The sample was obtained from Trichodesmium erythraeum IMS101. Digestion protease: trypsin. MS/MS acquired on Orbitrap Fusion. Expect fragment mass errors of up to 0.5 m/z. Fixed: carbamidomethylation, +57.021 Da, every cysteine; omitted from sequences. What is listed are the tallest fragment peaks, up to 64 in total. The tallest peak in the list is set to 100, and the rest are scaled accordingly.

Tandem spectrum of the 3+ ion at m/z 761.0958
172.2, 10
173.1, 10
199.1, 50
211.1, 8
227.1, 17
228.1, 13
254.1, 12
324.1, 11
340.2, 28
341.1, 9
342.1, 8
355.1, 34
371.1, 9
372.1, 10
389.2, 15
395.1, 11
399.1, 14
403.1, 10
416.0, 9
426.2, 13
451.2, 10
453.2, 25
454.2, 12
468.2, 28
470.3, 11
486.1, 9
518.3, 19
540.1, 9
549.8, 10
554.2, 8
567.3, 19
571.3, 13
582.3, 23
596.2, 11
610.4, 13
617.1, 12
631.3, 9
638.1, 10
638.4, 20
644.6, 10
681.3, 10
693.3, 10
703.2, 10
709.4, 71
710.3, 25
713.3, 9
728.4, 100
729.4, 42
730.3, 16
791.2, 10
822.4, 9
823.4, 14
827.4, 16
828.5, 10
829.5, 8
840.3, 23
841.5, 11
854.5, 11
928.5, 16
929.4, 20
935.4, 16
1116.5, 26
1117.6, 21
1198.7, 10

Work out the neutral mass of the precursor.
2280.266 Da. Working: subtract the proton mass 1.00728 from the m/z, then multiply by 3.

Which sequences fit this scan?
1) IIPEQLVAAMVSTTVPLELEK	very strong

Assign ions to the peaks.
389.2 y3, 518.3 y4, 631.3 y5, 728.4 y6, 827.4 y7, 928.5 y8, 1116.5 y10, 709.4 y13++, 227.1 b2, 324.1 b3, 453.2 b4, 935.4 b9, 371.1 y3-H2O, 372.1 y3-NH3, 199.1 a2, 729.4 y6 iso1, 828.5 y7 iso1, 1117.6 y10 iso1

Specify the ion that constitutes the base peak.
m/z 728.4 corresponds to y6, i.e. the last 6 residues (PLELEK), charge 1+.

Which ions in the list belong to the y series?
y3, y4, y5, y6, y7, y8, y10 and y13.

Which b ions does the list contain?
b2, b3, b4 and b9.

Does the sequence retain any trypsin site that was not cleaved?
No missed sites.